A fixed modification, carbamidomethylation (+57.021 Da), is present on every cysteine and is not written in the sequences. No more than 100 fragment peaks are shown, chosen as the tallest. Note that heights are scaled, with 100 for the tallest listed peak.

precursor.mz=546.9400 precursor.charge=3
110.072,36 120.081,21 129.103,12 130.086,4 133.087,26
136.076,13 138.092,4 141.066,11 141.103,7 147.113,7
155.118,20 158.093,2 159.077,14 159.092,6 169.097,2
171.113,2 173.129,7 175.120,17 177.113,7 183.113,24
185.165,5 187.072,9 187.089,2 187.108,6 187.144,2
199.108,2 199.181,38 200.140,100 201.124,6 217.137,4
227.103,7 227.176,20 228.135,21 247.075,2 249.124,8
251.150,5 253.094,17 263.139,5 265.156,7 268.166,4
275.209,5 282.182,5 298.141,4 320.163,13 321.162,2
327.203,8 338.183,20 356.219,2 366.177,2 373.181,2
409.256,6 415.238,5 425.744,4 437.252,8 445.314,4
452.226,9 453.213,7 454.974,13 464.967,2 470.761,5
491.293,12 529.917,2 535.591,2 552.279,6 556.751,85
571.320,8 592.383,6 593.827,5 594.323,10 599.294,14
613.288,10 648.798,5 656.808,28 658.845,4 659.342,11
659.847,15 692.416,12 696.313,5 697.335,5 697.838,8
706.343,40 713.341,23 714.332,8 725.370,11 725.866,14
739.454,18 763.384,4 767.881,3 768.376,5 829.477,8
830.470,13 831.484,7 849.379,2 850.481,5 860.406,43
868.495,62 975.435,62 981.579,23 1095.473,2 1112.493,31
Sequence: NLVSIHDFNFNYR (confident, 99%)
Mods: none; Molecular formula: C75H107N21O21; Mass error: +1.9 ppm; Bond coverage: 11 of 12; Protein: Proteoglycan 3 (PRG3, Q9Y2Y8); Observed mass: 1637.798 Da
Interpreted peaks: {"110.072": "imm H", "120.081": "imm F", "136.076": "imm Y", "158.093": "y1-NH3", "169.097": "int. VS-H2O", "173.129": "int. SI-CO", "175.120": "y1", "183.113": "int. SI-H2O", "187.108": "int. VS", "200.140": "a2", "201.124": "int. SI", "228.135": "b2", "251.150": "int. IH", "253.094": "int. HD", "327.203": "b3", "338.183": "y2", "366.177": "int. IHD", "437.252": "int. VSIH", "452.226": "y3", "453.213": "int. SIHD", "556.751": "y8^2+", "599.294": "y4", "613.288": "y9^2+", "656.808": "y10^2+", "696.313": "y5-NH3", "697.335": "y11-H2O^2+", "697.838": "y11-H2O^2+ M+1", "706.343": "y11^2+", "713.341": "y5", "860.406": "y6", "975.435": "y7", "1095.473": "y8-NH3", "1112.493": "y8"}

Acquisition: Sampled organism(s): Homo sapiens. MS2 fragmentation method: HCD.